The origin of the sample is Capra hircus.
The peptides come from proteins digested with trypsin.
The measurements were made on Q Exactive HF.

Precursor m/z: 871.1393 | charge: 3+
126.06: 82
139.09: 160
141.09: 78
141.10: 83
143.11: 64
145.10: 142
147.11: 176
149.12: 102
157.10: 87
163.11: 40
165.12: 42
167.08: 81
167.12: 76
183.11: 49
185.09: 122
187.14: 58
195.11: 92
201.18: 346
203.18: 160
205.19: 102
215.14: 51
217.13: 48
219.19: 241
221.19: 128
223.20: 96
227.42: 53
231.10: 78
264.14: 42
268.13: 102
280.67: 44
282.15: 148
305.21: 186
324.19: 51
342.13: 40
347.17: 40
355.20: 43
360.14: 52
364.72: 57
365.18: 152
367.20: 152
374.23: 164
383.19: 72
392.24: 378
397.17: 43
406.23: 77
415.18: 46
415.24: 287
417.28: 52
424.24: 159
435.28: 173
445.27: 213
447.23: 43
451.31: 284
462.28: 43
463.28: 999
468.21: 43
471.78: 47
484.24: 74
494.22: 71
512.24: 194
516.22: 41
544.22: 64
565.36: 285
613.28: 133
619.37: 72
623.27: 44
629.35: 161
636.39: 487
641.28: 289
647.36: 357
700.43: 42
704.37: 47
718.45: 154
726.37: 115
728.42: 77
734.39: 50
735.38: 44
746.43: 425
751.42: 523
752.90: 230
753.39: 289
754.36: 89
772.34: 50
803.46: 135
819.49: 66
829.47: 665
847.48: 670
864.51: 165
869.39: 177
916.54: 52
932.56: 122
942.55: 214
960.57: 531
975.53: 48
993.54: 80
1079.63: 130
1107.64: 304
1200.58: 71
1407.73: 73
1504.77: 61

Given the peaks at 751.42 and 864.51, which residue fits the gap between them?
Difference 113.09, in line with leucine or isoleucine (L/I) (residue mass 113.08).

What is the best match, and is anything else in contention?
[+304.2054]-SAPSVTLFPPSTEELN[+0.9840]ANK[+304.2054], 99%

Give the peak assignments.
157.10 = int. PS-CO, 167.08 = int. PS-H2O, 167.12 = int. PP-CO, 185.09 = int. PS, 195.11 = int. PP, 231.10 = int. TE, 264.14 = int. PPS-H2O, 282.15 = int. PPS, 305.21 = cleaved tag, 355.20 = int. APSV, 360.14 = int. TEE, 383.19 = int. PPST, 392.24 = b1, 415.18 = int. PSTE, 424.24 = y5-NH3^2+, 435.28 = a2, 445.27 = b2-H2O, 451.31 = y1, 463.28 = b2, 512.24 = int. PPSTE, 544.22 = int. PSTEE, 565.36 = y2, 619.37 = y3-NH3, 629.35 = b4-H2O, 636.39 = y3, 641.28 = int. PPSTEE, 647.36 = b4, 704.37 = y10^2+, 728.42 = b5-H2O, 734.39 = y4-NH3, 746.43 = b5, 751.42 = y4, 752.90 = y11^2+, 753.39 = y11^2+ iso1, 819.49 = a6, 829.47 = b6-H2O, 847.48 = b6, 864.51 = y5, 932.56 = a7, 942.55 = b7-H2O, 960.57 = b7, 975.53 = y6-H2O, 993.54 = y6, 1079.63 = a8, 1107.64 = b8, 1407.73 = y10, 1504.77 = y11

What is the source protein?
Ig-like domain-containing protein (A0A8C2RJE4), residues 110 to 128 (shared; other genes: 2).

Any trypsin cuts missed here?
No missed sites.

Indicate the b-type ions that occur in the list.
b1, b2, b4, b5, b6, b7 and b8.